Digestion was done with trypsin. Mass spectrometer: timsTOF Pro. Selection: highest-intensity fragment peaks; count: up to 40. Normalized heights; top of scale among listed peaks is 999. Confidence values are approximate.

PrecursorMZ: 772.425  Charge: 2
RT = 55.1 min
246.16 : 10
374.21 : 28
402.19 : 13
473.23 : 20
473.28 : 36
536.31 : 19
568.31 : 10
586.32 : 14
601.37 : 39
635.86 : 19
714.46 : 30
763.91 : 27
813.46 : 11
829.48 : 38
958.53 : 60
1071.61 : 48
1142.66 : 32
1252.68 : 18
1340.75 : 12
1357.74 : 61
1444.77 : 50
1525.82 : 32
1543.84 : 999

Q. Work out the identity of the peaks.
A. 246.16: y2+ +AR, 374.21: y3+ +Q, 473.28: y4+ +V, 601.37: y5+ +K, 714.46: y6+ +L, 829.48: y7+ +D, 958.53: y8+ +E, 1071.61: y9+ +L, 536.31: y9++, 1142.66: y10+ +A, 635.86: y11++ +Q, 1357.74: y12+ +S, 1444.77: y13+ +S, 402.19: b4+, 473.23: b5+ +A, 586.32: b6+ +L, 1252.68: y11-H2O+, 568.31: b6-H2O+, 763.91: p-NH3++, 1543.84: p+

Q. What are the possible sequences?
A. VSSQALEDLKVQAR
How sure: high
Other candidates: none

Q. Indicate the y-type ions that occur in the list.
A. y2, y3, y4, y5, y6, y7, y8, y9, y10, y11, y12 and y13.

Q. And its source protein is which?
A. Thrombospondin type 3 repeat-containing protein (SAMN05444388_109118, A0A1M5S404), residues 358 to 371.

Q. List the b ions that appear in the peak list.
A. b4, b5 and b6.

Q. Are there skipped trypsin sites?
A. 1, after K10.